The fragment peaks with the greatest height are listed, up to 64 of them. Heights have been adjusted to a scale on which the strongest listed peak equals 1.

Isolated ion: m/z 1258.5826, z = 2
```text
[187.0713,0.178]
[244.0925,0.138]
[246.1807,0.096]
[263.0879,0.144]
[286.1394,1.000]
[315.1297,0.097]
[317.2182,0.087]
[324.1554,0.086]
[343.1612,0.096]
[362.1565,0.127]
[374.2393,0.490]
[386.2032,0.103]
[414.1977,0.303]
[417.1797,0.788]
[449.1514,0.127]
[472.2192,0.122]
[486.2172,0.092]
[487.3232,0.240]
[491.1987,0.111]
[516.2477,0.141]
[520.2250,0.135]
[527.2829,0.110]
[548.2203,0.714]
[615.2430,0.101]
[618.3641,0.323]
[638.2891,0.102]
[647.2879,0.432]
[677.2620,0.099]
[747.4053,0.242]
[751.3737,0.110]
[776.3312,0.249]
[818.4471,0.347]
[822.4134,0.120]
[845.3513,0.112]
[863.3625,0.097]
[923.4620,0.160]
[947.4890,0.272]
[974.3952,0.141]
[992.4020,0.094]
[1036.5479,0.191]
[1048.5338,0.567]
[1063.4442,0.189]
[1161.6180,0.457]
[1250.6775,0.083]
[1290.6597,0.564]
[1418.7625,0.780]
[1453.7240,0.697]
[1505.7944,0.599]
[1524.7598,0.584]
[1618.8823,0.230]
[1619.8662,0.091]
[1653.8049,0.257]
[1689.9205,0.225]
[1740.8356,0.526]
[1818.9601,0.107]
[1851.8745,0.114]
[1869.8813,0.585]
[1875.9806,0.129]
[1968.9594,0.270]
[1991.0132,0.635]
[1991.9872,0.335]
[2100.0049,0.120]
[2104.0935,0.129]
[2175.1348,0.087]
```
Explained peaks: 246.1807 [y2 +VK], 317.2182 [y3 +A], 374.2393 [y4 +G], 487.3232 [y5 +L], 618.3641 [y6 +M], 747.4053 [y7 +E], 818.4471 [y8 +A], 947.4890 [y9 +E], 1048.5338 [y10 +T], 1161.6180 [y11 +L], 1290.6597 [y12 +E], 1453.7240 [y13 +Y], 1524.7598 [y14 +A], 1653.8049 [y15 +E], 1740.8356 [y16 +S], 1869.8813 [y17 +E], 1968.9594 [y18 +V], 187.0713 [b2 +DA], 286.1394 [b3 +V], 417.1797 [b4 +M], 548.2203 [b5 +M], 647.2879 [b6 +V], 776.3312 [b7 +E], 863.3625 [b8 +S], 992.4020 [b9 +E], 1063.4442 [b10 +A], 1851.8745 [y17-H2O], 845.3513 [b8-H2O], 974.3952 [b9-H2O], 520.2250 [a5], 263.0879 [int MM], 362.1565 [int VMM], 491.1987 [int MMVE]
Peptide: DAVMMVESEAYELTEAEMLGAVK (prob. 99%)
Modifications: none
Precursor error: -1.0 ppm
Cleavages seen: 20 of 22
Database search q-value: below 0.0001
Organism: Paracoccus denitrificans
Observed mass: 2515.151 Da
Order not fixed by the main ion series: D1-A2, V22-K23
Apparently also in the isolation window: GDAVAINGEALSPATILTALNEYGR (2+, m/z 1258.65): 244.0925 [b3], 343.1612 [b4], 414.1977 [b5], 527.2829 [b6], 638.2891 [y5], 751.3737 [y6], 822.4134 [y7], 923.4620 [y8], 1036.5479 [y9], 1250.6775 [y11], 1418.7625 [y13], 1505.7944 [y14], 1618.8823 [y15], 1689.9205 [y16], 1818.9601 [y17], 1875.9806 [y18]

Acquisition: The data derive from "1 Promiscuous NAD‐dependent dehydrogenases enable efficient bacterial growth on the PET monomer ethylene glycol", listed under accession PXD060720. The sample was sourced from Paracoccus denitrificans SD1. The sample: material: cells. enzyme=trypsin. Acquisition: HCD on Orbitrap Exploris 480.